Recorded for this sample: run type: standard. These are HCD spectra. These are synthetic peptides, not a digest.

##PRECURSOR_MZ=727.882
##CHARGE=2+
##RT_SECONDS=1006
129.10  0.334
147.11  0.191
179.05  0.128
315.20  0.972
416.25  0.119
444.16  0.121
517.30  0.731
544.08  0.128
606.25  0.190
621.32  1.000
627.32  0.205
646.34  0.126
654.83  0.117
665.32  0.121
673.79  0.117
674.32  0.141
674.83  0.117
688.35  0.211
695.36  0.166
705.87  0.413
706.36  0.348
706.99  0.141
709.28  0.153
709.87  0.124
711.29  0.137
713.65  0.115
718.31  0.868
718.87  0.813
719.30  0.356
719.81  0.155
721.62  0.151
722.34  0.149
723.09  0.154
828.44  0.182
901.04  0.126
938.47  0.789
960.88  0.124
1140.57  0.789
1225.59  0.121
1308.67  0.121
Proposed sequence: GTRGPSAPVDTTPAK (prob. 0.90)
Modified residues: none | Formula: C61H103N19O22 | Calculated monoisotopic mass: 1453.7525 Da | Explained intensity: 49% | Bonds covered: 5 of 14 | Order not shown by the fragments: G1-A7, P8-D10, P13-A14
Marked peaks: y1-H2O 129.10 | y1 147.11 | y3 315.20 | y4 416.25 | y5 517.30 | b7 627.32 | b14++ 654.83 | b8-H2O 706.36 | prec-H2O++ 718.87 | y8 828.44 | b10 938.47 | b12 1140.57 | b14 1308.67